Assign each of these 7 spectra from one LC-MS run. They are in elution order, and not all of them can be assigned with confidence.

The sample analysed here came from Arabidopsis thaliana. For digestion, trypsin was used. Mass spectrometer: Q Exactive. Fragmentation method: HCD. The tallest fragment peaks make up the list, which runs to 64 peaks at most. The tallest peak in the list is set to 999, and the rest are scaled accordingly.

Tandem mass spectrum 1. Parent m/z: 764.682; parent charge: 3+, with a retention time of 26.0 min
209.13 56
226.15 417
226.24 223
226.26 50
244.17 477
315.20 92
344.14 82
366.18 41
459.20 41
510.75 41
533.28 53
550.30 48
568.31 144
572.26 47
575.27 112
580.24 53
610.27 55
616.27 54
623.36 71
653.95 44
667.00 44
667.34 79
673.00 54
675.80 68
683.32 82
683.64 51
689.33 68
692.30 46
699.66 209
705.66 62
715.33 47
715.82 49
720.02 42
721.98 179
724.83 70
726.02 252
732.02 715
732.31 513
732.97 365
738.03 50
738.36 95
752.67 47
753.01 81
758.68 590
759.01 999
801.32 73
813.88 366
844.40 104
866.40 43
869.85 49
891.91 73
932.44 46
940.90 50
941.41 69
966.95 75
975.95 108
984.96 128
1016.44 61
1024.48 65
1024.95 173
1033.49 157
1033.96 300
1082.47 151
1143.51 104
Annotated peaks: 759.01 -> p-NH3 3+ | 732.02 -> p-H3PO4 3+ | 758.68 -> p-H2O 3+ | 244.17 -> y2 | 226.15 -> b2 | 813.88 -> y15 2+ | 721.98 -> y20 3+ | 1024.95 -> b19 2+ | 1033.49 -> y20-H3PO4 2+ | 1082.47 -> y20 2+ | 568.31 -> b6-H3PO4 | 984.96 -> y19-H3PO4 2+ | 575.27 -> b10 2+ | 975.95 -> b19-H3PO4 2+ | 844.40 -> y8 | 1143.51 -> y11 | 315.20 -> y3 | 891.91 -> y17-H3PO4 2+ | 724.83 -> b13 2+ | 941.41 -> y9-H2O | 1024.48 -> b20-H3PO4 2+ | 209.13 -> b2-NH3 | 533.28 -> y5 | 940.90 -> y17 2+ | 715.82 -> b13-H2O 2+ | 572.26 -> y11 2+ | 510.75 -> b9 2+
Top candidate: KPSVSS(+79.97)PTREPSDSSHSMAPK - likely, 75% or KPSVS(+79.97)SPTREPSDSSHSMAPK - unlikely, 25%
Localization is not certain.
Observed mass: 2291.024 Da

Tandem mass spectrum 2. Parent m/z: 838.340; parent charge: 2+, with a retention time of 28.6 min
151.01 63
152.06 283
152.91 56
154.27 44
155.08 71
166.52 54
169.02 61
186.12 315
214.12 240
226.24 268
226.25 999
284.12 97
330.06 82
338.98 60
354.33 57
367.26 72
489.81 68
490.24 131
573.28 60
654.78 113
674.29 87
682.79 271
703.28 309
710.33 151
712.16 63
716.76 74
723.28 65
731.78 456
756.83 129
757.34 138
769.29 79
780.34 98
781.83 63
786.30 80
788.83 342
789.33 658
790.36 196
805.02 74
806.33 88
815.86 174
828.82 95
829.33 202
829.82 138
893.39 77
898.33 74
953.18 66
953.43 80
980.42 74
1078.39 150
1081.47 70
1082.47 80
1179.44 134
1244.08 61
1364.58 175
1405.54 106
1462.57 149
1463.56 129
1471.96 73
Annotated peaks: 731.78 -> y14 2+ | 186.12 -> a2 | 703.28 -> y13 2+ | 682.79 -> y14-H3PO4 2+ | 214.12 -> b2 | 829.33 -> p-H2O 2+ | 1364.58 -> y14-H3PO4 | 710.33 -> y7 | 1078.39 -> y10 | 1462.57 -> y14 | 829.82 -> p-NH3 2+ | 1179.44 -> y11 | 490.24 -> y5 | 1405.54 -> y13 | 284.12 -> int GPE | 1082.47 -> y11-H3PO4 13C | 893.39 -> y9-H3PO4 | 980.42 -> y10-H3PO4 | 1081.47 -> y11-H3PO4 | 723.28 -> y14-NH3 2+
Top candidate: NVGPETSNS(+79.97)GYGSGNR - likely, 80% or NVGPETS(+79.97)NSGYGSGNR - unlikely, 5%
Localization is not certain.
Observed mass: 1674.665 Da

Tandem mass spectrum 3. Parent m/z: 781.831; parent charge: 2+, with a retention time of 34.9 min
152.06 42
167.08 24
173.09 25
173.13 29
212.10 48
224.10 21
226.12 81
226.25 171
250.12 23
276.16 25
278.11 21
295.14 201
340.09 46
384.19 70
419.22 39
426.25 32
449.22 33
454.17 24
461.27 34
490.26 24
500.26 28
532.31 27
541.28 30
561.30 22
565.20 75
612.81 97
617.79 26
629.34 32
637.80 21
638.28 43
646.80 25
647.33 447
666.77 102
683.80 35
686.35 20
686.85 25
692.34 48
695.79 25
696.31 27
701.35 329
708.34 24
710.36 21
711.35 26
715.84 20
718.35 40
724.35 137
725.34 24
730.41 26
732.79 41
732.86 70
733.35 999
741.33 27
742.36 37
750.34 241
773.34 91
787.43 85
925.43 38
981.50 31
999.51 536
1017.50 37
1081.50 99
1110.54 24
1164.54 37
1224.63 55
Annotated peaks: 1081.50 -> y10 | 384.19 -> b4-H3PO4 | 419.22 -> y4 | 1164.54 -> y11-H3PO4 | 1017.50 -> y10-CH4SO | 646.80 -> y12-H3PO4 2+ | 695.79 -> y12 2+ | 173.09 -> b2 | 490.26 -> y5 | 708.34 -> y7 | 561.30 -> y6
Top candidate: TAQT(+79.97)PEFM(+15.99)AAGQSK - probable, 90%
Elemental formula: C62H100N17O26PS
Theoretical neutral mass: 1561.6484 Da
Cleavages seen: 6 of 13
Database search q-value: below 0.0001
Observed mass: 1561.647 Da
Order not shown by the fragments: T1-A2, Q3-T4, P5-F7, G11-K14

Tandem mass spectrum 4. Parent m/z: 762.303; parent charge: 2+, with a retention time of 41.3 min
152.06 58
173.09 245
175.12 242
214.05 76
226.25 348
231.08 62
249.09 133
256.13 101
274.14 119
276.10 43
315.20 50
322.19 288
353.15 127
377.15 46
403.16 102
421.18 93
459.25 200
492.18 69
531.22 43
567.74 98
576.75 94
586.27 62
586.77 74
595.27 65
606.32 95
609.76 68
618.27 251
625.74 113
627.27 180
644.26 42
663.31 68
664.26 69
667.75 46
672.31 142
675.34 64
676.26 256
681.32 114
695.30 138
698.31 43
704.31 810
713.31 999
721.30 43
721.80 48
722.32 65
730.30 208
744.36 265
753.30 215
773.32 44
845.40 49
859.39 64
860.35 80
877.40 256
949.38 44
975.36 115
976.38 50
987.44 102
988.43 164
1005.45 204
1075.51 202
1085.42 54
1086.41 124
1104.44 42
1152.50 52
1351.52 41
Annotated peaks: 713.31 -> p-H3PO4 2+ | 322.19 -> y2 | 877.40 -> y7-H3PO4 | 676.26 -> y10 2+ | 173.09 -> b2 | 175.12 -> y1 | 753.30 -> p-H2O 2+ | 730.30 -> p-CH4SO 2+ | 1005.45 -> y8-H3PO4 | 459.25 -> y3 | 627.27 -> y10-H3PO4 2+ | 249.09 -> int TM(+15.99) | 1086.41 -> y8-NH3 | 274.14 -> b3 | 975.36 -> y7 | 625.74 -> y9 2+ | 403.16 -> b4-H2O | 256.13 -> b3-H2O | 606.32 -> y4 | 576.75 -> y9-H3PO4 2+ | 421.18 -> b4 | 860.35 -> y6 | 492.18 -> int TM(+15.99)QD | 664.26 -> b6 | 675.34 -> y5-H3PO4 | 231.08 -> int TM(+15.99)-H2O | 1085.42 -> y8-H2O | 1152.50 -> y9-H3PO4 | 667.75 -> y10-NH3 2+ | 377.15 -> int TM(+15.99)Q | 773.32 -> y5 | 531.22 -> b5-H2O | 276.10 -> int M(+15.99)Q | 644.26 -> y10-CH4SO 2+ | 1104.44 -> b10-H3PO4 | 1351.52 -> y10
Top candidate: TATM(+15.99)QDSS(+79.97)FHFR - probable, 95%
Elemental formula: C61H91N18O24PS
Theoretical neutral mass: 1522.5912 Da
Cleavages seen: 10 of 11
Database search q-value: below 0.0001
Observed mass: 1522.591 Da
Order not shown by the fragments: T1-A2

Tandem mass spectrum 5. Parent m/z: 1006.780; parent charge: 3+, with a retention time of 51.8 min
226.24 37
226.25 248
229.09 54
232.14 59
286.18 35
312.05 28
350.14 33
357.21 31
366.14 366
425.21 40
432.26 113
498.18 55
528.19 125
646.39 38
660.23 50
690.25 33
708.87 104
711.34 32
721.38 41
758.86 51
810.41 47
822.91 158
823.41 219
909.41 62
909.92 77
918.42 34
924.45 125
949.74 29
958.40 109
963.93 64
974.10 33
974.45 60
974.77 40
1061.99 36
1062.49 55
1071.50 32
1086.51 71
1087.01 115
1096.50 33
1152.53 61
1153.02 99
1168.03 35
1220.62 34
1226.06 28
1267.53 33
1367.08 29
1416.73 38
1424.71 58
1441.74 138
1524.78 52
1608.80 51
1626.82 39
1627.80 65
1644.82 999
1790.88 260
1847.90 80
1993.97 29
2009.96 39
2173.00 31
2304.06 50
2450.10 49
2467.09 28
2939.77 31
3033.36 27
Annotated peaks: 963.93 -> y18 2+ | 1062.49 -> y20 2+ 13C | 1061.99 -> y20 2+ | 286.18 -> b3 | 1267.53 -> y23 2+ | 1096.50 -> y21-H3PO4 2+ | 711.34 -> y13 2+ | 357.21 -> b4 | 1367.08 -> y25 2+
Top candidate: TAIAQDES(+79.97)PVSGM(+15.99)DVDNTADKNSSSNLR - probable, 90%
Elemental formula: C116H193N36O54PS
Theoretical neutral mass: 3017.2921 Da
Cleavages seen: 6 of 27
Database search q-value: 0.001
Observed mass: 3017.318 Da
Order not shown by the fragments: T1-I3, D6-S8, P9-V10, S11-V15, D16-R28

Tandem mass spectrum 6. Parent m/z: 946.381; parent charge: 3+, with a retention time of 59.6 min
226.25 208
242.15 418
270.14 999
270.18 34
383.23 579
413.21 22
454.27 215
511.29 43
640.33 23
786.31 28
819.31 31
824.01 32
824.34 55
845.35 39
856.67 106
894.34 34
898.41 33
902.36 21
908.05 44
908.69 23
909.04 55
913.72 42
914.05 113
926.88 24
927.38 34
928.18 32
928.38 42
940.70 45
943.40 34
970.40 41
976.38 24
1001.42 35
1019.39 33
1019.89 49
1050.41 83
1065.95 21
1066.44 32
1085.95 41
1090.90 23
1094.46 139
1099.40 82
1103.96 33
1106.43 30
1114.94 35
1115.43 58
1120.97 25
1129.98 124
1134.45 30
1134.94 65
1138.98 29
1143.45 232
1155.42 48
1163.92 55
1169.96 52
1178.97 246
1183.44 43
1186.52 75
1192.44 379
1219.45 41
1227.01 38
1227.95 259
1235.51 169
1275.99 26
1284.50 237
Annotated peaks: 270.14 -> b3 | 383.23 -> b4 | 242.15 -> a3 | 1192.44 -> y20 2+ | 1227.95 -> y21 2+ | 1178.97 -> y21-H3PO4 2+ | 1284.50 -> y22 2+ | 454.27 -> b5 | 1235.51 -> y22-H3PO4 2+ | 914.05 -> p-H3PO4 3+ 13C | 856.67 -> y22 3+ | 1050.41 -> y18-H3PO4 2+ | 1099.40 -> y18 2+ | 1163.92 -> y19 2+ | 1019.89 -> y17 2+ 13C | 1155.42 -> y19-NH3 2+ | 940.70 -> p-NH3 3+ | 511.29 -> b6 | 1183.44 -> y20-H2O 2+ | 913.72 -> p-H3PO4 3+ | 970.40 -> y17-H3PO4 2+ | 1219.45 -> y21-NH3 2+ | 845.35 -> y15-H3PO4 2+ | 1114.94 -> y19-H3PO4 2+ | 894.34 -> y15 2+ | 927.38 -> y16-H3PO4 2+ 13C | 270.18 -> int GVL | 1019.39 -> y17 2+ | 786.31 -> y13 2+ | 1275.99 -> y22-NH3 2+ | 926.88 -> y16-H3PO4 2+ | 1090.90 -> y18-NH3 2+ | 640.33 -> b7 | 908.69 -> y24 3+ | 413.21 -> y3
Top candidate: (+42.01)-AGVLAGEC(+57.02)SYSESGVS(+79.97)SHSRNS(+79.97)HEK - unlikely, 15% or (+42.01)-AGVLAGEC(+57.02)SYSESGVSS(+79.97)HSRNS(+79.97)HEK - unlikely, 10% or (+42.01)-AGVLAGEC(+57.02)SYSESGVSSHS(+79.97)RNS(+79.97)HEK - unlikely, 10% or (+42.01)-AGVLAGEC(+57.02)SYSES(+79.97)GVSSHSRNS(+79.97)HEK - unlikely, 10%
Localization is not certain.
Observed mass: 2836.121 Da

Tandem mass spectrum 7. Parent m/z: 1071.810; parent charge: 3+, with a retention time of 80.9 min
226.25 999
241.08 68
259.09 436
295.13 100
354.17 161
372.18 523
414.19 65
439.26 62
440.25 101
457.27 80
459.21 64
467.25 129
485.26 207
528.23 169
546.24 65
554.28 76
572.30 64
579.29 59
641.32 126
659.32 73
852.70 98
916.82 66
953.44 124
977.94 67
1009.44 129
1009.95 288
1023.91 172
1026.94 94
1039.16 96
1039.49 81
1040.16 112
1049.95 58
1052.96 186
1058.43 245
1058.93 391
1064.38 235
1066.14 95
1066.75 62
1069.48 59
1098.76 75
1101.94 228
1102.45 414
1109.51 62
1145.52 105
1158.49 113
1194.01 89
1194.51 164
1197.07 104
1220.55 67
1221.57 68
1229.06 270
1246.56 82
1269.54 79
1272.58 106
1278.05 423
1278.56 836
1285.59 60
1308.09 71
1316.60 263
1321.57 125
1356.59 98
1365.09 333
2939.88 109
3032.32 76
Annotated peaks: 1278.56 -> y24 2+ 13C | 372.18 -> b3 | 259.09 -> b2 | 1278.05 -> y24 2+ | 1102.45 -> y20 2+ 13C | 1058.93 -> y19 2+ 13C | 1365.09 -> y26 2+ | 1009.95 -> y19-H3PO4 2+ 13C | 1229.06 -> y24-H3PO4 2+ | 1058.43 -> y19 2+ | 1101.94 -> y20 2+ | 485.26 -> b4 | 1052.96 -> y20-H3PO4 2+ | 1194.51 -> y22 2+ 13C | 354.17 -> b3-H2O | 1009.44 -> y19-H3PO4 2+ | 467.25 -> b4-H2O | 641.32 -> b6-H2O | 1321.57 -> y25 2+ | 953.44 -> y9 | 1158.49 -> y21 2+ | 1272.58 -> y25-H3PO4 2+ | 440.25 -> int PAALS | 1356.59 -> y26-NH3 2+ | 1039.16 -> p-H3PO4 3+ | 1066.14 -> p-NH3 3+ | 1194.01 -> y22 2+ | 457.27 -> a4 | 1269.54 -> y24-NH3 2+ | 554.28 -> b5-H2O | 659.32 -> b6 | 241.08 -> b2-H2O | 572.30 -> b5 | 1109.51 -> y21-H3PO4 2+ | 579.29 -> y5
Top candidate: EELISSPAALSPSNGNQS(+79.97)FHNSSEASGIM(+15.99)R - likely, 70% or EELISSPAALSPS(+79.97)NGNQSFHNSSEASGIM(+15.99)R - unlikely, 15%
Localization is not certain.
Observed mass: 3212.408 Da